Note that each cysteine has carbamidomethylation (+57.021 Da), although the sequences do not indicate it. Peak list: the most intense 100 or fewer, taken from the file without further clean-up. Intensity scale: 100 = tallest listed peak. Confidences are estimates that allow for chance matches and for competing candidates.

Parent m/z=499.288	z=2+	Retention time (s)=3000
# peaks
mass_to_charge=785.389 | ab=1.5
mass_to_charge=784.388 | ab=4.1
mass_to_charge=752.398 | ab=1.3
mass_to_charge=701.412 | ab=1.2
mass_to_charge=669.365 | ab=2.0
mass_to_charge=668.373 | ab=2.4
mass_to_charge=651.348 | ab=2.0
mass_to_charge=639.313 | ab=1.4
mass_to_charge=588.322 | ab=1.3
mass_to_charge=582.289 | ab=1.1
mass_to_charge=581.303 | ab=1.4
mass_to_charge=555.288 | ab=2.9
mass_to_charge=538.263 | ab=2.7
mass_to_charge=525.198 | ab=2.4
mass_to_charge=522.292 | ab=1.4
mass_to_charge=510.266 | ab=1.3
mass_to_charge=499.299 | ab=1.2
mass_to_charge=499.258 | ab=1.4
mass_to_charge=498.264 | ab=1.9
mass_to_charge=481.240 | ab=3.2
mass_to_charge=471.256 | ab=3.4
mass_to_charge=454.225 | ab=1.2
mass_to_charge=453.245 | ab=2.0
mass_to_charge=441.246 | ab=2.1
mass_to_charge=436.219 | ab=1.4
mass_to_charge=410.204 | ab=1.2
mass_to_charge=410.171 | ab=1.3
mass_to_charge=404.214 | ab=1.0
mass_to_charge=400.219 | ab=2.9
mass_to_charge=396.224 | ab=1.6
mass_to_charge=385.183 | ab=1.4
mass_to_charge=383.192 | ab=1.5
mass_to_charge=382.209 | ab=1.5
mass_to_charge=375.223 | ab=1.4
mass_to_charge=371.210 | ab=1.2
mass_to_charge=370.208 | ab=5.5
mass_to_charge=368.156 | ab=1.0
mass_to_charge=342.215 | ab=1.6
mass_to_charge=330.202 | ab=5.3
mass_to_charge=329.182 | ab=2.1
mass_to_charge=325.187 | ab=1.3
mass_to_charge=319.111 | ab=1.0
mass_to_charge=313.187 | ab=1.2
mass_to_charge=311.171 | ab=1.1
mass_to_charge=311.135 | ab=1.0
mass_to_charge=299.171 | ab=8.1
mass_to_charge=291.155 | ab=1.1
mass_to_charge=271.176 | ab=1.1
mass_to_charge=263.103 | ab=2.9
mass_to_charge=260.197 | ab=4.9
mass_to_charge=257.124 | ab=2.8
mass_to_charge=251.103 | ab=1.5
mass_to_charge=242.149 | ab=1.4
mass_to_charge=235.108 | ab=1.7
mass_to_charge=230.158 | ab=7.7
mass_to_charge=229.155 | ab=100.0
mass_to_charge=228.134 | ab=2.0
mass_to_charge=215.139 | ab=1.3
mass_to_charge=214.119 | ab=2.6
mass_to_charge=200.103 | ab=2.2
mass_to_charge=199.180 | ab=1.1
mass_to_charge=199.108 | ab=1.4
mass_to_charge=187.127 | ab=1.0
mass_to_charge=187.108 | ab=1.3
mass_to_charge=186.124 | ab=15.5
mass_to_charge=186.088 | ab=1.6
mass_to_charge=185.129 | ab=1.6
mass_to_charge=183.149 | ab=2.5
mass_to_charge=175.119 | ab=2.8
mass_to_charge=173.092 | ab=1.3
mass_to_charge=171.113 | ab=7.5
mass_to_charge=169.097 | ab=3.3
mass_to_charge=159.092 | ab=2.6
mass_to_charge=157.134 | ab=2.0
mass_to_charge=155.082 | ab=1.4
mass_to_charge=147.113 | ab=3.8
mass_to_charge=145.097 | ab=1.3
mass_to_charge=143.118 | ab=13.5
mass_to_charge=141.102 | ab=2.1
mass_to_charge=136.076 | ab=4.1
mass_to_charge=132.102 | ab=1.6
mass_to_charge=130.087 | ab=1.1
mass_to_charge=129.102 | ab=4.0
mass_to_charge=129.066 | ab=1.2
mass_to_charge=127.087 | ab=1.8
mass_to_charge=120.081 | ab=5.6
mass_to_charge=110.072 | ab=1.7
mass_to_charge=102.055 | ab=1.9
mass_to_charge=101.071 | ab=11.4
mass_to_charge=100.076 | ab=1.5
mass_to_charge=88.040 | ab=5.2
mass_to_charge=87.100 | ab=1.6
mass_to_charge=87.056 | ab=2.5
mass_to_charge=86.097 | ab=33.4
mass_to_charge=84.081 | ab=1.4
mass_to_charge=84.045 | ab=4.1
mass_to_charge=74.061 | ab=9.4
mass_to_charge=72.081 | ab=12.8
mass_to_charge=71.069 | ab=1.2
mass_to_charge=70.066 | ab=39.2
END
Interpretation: GLQAANITPL
How sure: 99%
Formula: C44H76N12O14
Explained intensity: 66%
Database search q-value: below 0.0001
Residues whose order the peaks leave open: G1-L2
Peak labels:
immonium P: 70.066
immonium P iso1: 71.069
immonium T: 74.061
immonium Q-NH3: 84.045
immonium L/I: 86.097
immonium N: 87.056
immonium L/I iso1: 87.100
immonium Q: 101.071
y1: 132.102
a2: 143.118
b2: 171.113
internal AN: 186.088
internal TP: 199.108
internal QA: 200.103
internal IT: 215.139
internal NI: 228.134
y2: 229.155
y2 iso1: 230.158
internal LQ: 242.149
internal AAN: 257.124
a3: 271.176
b3: 299.171
internal NIT-H2O: 311.171
internal LQA: 313.187
internal NIT: 329.182
y3: 330.202
a4: 342.215
b4: 370.208
b4 iso1: 371.210
internal QAAN: 385.183
internal ANIT: 400.219
b5: 441.246
b6-NH3: 538.263
b6: 555.288
b7-NH3: 651.348
b7: 668.373
b8-NH3: 752.398

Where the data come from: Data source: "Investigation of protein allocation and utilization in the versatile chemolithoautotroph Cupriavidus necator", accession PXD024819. Species of origin: Cupriavidus necator H16. The sample: strain: H16 (DSM 428); genome: GCA_000009285.2; material: whole cells; setting: chemostat steady state; medium: minimal medium, ammonium limitation (fructose carbon source); dilution rate: 0.20 per hour. The digesting enzyme was trypsin. MS/MS on Q Exactive HF, fragmentation by HCD.